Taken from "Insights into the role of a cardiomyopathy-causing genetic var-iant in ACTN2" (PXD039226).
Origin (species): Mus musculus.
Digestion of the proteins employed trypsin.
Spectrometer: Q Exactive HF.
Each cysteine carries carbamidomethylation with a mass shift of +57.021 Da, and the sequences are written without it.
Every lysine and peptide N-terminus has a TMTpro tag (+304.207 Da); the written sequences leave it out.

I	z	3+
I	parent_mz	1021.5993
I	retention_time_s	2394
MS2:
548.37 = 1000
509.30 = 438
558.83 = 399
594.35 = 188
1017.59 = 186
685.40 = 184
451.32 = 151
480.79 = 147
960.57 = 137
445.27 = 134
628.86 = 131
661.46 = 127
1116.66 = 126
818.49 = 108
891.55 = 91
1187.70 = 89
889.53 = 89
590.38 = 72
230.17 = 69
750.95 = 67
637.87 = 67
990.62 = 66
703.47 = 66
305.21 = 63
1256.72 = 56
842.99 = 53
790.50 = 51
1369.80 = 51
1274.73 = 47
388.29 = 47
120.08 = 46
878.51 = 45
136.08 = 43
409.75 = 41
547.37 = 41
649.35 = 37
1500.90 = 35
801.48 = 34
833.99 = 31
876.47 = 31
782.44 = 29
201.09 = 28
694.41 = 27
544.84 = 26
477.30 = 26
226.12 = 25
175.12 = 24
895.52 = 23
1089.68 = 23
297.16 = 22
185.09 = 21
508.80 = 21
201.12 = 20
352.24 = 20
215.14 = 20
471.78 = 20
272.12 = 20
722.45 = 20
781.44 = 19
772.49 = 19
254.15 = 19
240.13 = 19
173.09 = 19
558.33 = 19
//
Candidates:
  TALLDAAGVASLLTTAEAVVTEIPK - 99%
Modifications: only the fixed ones | Theoretical neutral mass: 3061.7772 Da | Error: -0.4 ppm | Bonds covered: 18 of 24 | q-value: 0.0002 | Source protein: 60 kDa heat shock protein, mitochondrial (Hspd1, P63038) | Neutral mass: 3061.776 Da | Residues the ladder does not order: T1-A2, T14-A18
Peak labels: y1 (451.32) | y2 (548.37) | y3 (661.46) | y4 (790.50) | y5 (891.55) | y6 (990.62) | y7 (1089.68) | b2 (477.30) | b3 (590.38) | b4 (703.47) | b5 (818.49) | b6 (889.53) | b7 (960.57) | b8 (1017.59) | b9 (1116.66) | b10 (1187.70) | b11 (1274.73) | b13 (1500.90) | y4-H2O (772.49) | b11-H2O (1256.72) | b12-H2O (1369.80) | internal TA (173.09) | internal AE (201.09) | internal SL (201.12) | internal LT (215.14) | internal AEA (272.12) | intact tag (305.21)